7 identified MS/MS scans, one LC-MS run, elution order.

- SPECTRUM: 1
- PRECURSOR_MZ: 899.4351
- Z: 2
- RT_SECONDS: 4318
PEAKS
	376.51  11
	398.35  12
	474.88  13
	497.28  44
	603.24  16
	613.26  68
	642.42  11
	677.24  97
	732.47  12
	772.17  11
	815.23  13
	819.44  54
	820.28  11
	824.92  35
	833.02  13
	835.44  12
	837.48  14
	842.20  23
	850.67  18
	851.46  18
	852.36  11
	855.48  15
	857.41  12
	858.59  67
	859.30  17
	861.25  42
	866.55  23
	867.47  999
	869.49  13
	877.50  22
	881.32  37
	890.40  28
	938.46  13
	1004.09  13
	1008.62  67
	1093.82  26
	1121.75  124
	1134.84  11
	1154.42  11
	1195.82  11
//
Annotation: {"677.24": "y6", "861.25": "b6", "1008.62": "b7", "1121.75": "b8", "890.40": "precursor-H2O^2"}
Rank 1: [TMT6plex]-ASSQEEFIPGSM[Oxidation]NR (confidence 0.90)

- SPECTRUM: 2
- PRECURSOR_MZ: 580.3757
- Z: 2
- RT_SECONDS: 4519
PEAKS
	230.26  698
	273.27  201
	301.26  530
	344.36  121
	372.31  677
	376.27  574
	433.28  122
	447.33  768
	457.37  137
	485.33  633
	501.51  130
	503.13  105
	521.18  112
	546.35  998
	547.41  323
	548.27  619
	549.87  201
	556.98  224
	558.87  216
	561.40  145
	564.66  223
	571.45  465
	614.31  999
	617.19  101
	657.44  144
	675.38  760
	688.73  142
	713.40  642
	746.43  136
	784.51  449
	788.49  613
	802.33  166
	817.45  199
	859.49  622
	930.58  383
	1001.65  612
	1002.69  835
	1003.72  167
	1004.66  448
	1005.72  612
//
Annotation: {"376.27": "y1", "447.33": "y2", "546.35": "y3", "675.38": "y4", "788.49": "y5", "859.49": "y6", "301.26": "b1", "372.31": "b2", "485.33": "b3", "614.31": "b4", "713.40": "b5", "784.51": "b6", "657.44": "y4-H2O", "273.27": "a1", "344.36": "a2", "457.37": "a3", "571.45": "precursor-H2O^2", "547.41": "y3 M+1"}
Rank 1: [TMT6plex]-AALEVAK[TMT6plex] (confidence 0.99)

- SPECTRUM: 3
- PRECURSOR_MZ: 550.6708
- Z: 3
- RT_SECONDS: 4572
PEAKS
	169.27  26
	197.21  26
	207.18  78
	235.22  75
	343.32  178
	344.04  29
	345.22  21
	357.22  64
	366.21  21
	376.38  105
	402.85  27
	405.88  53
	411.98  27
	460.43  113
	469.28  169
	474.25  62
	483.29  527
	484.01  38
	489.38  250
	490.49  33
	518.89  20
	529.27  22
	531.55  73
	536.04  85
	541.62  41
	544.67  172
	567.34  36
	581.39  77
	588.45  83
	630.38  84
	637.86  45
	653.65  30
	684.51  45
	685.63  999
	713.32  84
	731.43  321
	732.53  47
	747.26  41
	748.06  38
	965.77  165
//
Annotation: {"376.38": "y1", "489.38": "y2", "588.45": "y3", "685.63": "y4", "343.32": "y4^2", "411.98": "y5^2", "460.43": "y6^2", "653.65": "y10^2", "630.38": "b4", "731.43": "b5", "366.21": "b5^2", "965.77": "b7", "483.29": "b7^2", "581.39": "b9^2", "637.86": "b10^2", "357.22": "b5-H2O^2", "405.88": "b6-H2O^2", "544.67": "precursor-H2O^3", "490.49": "y2 M+1", "732.53": "b5 M+1"}
Rank 1: [TMT6plex]-DSVVTPHPVLK[TMT6plex] (confidence 0.99)

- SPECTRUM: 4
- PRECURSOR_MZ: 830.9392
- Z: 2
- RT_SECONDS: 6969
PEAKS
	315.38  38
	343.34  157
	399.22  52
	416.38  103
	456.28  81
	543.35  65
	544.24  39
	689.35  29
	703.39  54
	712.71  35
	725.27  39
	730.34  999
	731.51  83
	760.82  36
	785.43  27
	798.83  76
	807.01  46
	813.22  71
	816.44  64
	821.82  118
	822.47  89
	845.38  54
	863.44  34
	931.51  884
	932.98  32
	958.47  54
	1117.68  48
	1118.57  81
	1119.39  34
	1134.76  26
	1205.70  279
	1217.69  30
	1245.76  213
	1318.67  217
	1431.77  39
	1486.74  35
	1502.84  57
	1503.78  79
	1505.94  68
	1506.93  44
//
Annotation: {"416.38": "y4", "730.34": "y6", "845.38": "y7", "958.47": "y8", "1118.57": "y9", "1205.70": "y10", "1318.67": "y11", "343.34": "b1", "456.28": "b2", "543.35": "b3", "703.39": "b4", "816.44": "b5", "931.51": "b6", "1117.68": "b7", "1245.76": "b8", "1486.74": "b11", "399.22": "y4-NH3", "315.38": "a1", "1217.69": "a8", "821.82": "precursor-H2O^2", "731.51": "y6 M+1", "1119.39": "y9 M+1"}
Rank 1: [TMT6plex]-LISC[Carbamidomethyl]IDWQPGSR (confidence 0.99)

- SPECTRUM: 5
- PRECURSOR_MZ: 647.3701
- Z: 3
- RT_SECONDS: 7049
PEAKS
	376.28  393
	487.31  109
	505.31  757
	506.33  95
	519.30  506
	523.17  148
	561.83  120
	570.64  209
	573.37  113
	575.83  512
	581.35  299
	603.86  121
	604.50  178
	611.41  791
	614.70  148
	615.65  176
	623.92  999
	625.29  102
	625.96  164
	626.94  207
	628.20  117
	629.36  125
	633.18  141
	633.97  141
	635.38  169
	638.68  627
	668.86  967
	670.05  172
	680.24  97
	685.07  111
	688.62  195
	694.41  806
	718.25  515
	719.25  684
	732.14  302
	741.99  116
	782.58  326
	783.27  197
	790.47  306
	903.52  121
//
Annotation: {"376.28": "y1", "505.31": "y2", "604.50": "y3", "790.47": "y5", "903.52": "y6", "623.92": "y9^2", "680.24": "y10^2", "581.35": "b3", "694.41": "b4", "519.30": "b7^2", "611.41": "b9^2", "668.86": "b10^2", "718.25": "b11^2", "487.31": "y2-H2O", "506.33": "y2 M+1"}
Rank 1: [TMT6plex]-TIHIPMDLADVEK[TMT6plex] (confidence 0.99)

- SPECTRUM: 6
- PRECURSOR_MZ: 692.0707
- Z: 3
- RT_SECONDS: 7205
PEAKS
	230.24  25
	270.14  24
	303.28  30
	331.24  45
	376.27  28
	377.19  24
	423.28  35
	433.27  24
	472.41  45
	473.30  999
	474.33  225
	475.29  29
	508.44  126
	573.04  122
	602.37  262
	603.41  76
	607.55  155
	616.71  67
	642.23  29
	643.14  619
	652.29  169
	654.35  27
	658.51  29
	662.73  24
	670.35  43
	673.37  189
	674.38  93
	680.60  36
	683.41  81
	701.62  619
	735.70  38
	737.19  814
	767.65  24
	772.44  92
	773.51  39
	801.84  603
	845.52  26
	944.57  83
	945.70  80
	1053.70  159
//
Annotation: {"376.27": "y1", "473.30": "y2", "602.37": "y3", "673.37": "y4", "772.44": "y5", "845.52": "b5", "944.57": "b6", "508.44": "b7^2", "573.04": "b8^2", "652.29": "b10^2", "701.62": "b11^2", "737.19": "b12^2", "801.84": "b13^2", "607.55": "b9-H2O^2", "643.14": "b10-H2O^2", "474.33": "y2 M+1", "603.41": "y3 M+1", "674.38": "y4 M+1", "773.51": "y5 M+1"}
Rank 1: [TMT6plex]-QFQVLVAESAVAEPK[TMT6plex] (confidence 0.99)

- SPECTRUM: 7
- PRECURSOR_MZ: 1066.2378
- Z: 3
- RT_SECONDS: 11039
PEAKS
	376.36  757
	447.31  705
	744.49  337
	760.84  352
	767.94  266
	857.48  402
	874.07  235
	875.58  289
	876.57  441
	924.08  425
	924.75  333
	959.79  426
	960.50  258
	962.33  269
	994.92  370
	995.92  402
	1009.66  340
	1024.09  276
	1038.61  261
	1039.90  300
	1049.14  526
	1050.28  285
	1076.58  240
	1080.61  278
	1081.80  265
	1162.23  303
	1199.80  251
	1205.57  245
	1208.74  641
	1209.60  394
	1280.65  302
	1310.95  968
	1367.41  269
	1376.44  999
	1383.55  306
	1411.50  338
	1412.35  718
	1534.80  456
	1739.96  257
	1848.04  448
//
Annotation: {"376.36": "y1", "447.31": "y2", "875.58": "y6", "1038.61": "y7", "1208.74": "y9", "744.49": "b5", "857.48": "b6", "924.08": "b16^2", "959.79": "b17^2", "994.92": "b18^2", "1411.50": "b26^2", "1209.60": "y9 M+1"}
Rank 1: [TMT6plex]-ATWGVLSMENTIGDAAAAGIYDSLLAK[TMT6plex] (confidence 0.90)

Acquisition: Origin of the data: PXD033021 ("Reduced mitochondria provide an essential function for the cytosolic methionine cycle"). Organism: Paratrimastix pyriformis. Recorded for this sample: material: cells; tmt channels: differential centrifugation subcellular fractions (LOPIT). Proteolysis was carried out with trypsin. Setup: Orbitrap Fusion, CID. Fragment m/z values are accurate only to about 0.5.